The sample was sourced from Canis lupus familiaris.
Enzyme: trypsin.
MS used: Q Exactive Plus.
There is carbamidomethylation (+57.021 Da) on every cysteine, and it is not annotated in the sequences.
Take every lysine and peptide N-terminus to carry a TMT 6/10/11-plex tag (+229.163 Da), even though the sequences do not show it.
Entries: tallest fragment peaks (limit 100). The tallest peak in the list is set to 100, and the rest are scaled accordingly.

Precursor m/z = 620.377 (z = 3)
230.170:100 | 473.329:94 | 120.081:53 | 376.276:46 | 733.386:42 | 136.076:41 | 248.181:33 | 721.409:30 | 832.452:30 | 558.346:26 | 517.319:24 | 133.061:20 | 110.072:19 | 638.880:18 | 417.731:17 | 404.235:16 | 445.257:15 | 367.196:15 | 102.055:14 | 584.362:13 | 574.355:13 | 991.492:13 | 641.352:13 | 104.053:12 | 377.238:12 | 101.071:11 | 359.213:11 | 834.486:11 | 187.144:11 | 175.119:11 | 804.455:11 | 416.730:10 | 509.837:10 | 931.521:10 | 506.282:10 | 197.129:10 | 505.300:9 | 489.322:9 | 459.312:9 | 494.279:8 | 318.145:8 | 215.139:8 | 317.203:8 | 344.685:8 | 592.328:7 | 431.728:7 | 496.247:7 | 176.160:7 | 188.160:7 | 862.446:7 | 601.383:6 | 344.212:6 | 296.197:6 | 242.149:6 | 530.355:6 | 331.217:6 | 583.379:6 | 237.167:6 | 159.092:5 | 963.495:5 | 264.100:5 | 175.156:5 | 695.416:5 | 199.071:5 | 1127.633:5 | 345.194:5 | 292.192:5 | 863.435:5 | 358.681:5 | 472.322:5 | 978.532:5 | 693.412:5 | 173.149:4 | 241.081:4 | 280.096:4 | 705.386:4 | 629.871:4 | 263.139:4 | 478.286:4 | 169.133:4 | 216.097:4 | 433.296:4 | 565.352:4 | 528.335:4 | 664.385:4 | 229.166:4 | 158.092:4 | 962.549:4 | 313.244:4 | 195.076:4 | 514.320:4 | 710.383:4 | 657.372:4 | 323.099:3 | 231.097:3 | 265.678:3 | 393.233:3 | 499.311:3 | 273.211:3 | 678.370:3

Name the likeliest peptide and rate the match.
1. FQNNVVLTIQPK [0.99]

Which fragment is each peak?
whole tag at 230.170, y2 at 473.329, Imm-F at 120.081, y1 at 376.276, b4 at 733.386, b5 at 832.452, y3-NH3 at 584.362, b1 at 377.238, Imm-Q at 101.071, a5 at 804.455, b6 at 931.521, b2 at 505.300, y3 at 601.383, y3-H2O at 583.379, y2 2+ at 237.167, b8-H2O at 1127.633, a4 at 705.386

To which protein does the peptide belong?
Complement C5 (C5, A0A8I3NVC1), residues 79 to 90; it is shared, with other genes numbering 1.

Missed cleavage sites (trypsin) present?
Zero missed sites.

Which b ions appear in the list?
b1, b2, b4, b5 and b6.